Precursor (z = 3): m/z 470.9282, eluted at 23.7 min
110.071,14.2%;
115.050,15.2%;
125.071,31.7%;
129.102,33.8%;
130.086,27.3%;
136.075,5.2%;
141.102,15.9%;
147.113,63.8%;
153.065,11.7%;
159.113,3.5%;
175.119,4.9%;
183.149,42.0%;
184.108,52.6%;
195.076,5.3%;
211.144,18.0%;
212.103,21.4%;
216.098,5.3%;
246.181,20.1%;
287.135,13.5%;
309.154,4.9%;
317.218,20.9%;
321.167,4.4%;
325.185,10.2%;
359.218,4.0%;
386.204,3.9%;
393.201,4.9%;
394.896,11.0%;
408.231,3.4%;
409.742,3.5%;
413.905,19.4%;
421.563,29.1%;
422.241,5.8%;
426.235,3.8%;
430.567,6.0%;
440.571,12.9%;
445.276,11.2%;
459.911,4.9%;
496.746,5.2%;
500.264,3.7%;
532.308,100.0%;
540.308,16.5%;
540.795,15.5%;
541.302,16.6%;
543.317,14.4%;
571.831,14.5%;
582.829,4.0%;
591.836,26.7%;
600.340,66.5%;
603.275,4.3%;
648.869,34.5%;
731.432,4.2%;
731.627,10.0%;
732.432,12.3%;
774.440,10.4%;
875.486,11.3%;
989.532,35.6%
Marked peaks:
* 147.113 = y(1) +K
* 246.181 = y(2) +V
* 317.218 = y(3) +A
* 159.113 = y(3)^2+
* 445.276 = y(4) +Q
* 532.308 = y(5) +S
* 774.440 = y(6) +K(gg)
* 875.486 = y(7) +T
* 989.532 = y(8) +N
* 600.340 = y(10)^2+ +PI
* 648.869 = y(11)^2+ +P
* 212.103 = b(2) +NP
* 309.154 = b(3) +P
* 422.241 = b(4) +I
* 129.102 = y(1)-18
* 130.086 = y(1)-17
* 591.836 = y(10)-17^2+
* 195.076 = b(2)-17
* 184.108 = a(2)
* 183.149 = internal PI-28
* 211.144 = internal PI
* 216.098 = internal NT
* 287.135 = internal SQA
* 325.185 = internal PIN
* 386.204 = internal SQAV
* 426.235 = internal PINT
Leading candidate: NPPINTK(gg)SQAVK
Reliability: secure
Alternatives: nothing close
Modifications: a diglycine remnant of ubiquitin on K7
Theoretical neutral mass: 1409.7627 Da
Explained intensity: 67%
Bonds covered: 11 of 11
From protein: Actin-related protein 2/3 complex subunit 5 (Arpc5, Q9CPW4)
Residues: 61-72
Species: Mus musculus
Measured neutral mass: 1409.763 Da

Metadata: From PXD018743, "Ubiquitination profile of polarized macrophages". Species sampled: Mus musculus. The sample: material: macrophages; treatment: vehicle (PBS); extract: K-ε-GG ubiquitin remnant peptide enrichment. Protein cleavage by trypsin. Run on Q Exactive, fragmented with HCD.